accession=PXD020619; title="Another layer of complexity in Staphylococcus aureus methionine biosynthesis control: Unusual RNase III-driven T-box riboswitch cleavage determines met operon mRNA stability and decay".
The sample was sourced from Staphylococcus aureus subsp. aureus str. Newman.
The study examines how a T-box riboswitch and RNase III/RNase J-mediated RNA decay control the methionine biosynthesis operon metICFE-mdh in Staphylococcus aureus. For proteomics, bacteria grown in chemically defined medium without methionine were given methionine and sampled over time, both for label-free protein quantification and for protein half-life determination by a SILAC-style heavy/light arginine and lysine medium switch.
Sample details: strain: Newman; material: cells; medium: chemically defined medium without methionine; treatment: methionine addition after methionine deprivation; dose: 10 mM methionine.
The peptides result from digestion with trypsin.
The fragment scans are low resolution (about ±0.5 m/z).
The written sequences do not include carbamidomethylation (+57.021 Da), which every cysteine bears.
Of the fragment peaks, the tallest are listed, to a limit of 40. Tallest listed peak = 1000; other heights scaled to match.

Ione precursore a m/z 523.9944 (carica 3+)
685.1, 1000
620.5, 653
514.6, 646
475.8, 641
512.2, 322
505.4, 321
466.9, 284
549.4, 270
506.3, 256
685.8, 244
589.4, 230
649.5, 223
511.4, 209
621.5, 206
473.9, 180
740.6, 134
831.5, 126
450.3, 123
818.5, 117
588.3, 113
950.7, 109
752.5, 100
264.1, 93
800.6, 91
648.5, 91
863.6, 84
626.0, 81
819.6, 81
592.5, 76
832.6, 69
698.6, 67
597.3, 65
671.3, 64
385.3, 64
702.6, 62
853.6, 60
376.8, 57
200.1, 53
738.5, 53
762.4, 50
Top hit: R(+10)IAVVAPTYAGGLK(+8)K(+8) 99%
Mods: a heavy SILAC label on R1, a heavy SILAC label on K14 and a heavy SILAC label on K15
Error: +0.1 ppm
Explained intensity: 40%
Bonds covered: 7 of 14
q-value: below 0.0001
Protein: Iron compound ABC transporter, iron compound-binding protein (NWMN_2185, A0A0H3KA04)
Location: 49-63
Organism: Staphylococcus aureus
Measured neutral mass: 1568.961 Da
Residues whose order the peaks leave open: I2-V4, A10-K15
Matched peaks: 589.4: y6+, 752.5: y7+, 376.8: y7++, 853.6: y8+, 950.7: y9+, 475.8: y9++, 511.4: y10++, 702.6: y14++, 450.3: b4+, 549.4: b5+, 620.5: b6+, 818.5: b8+, 466.9: y9-H2O++ or b14-H2O+++, 621.5: b6+ 13C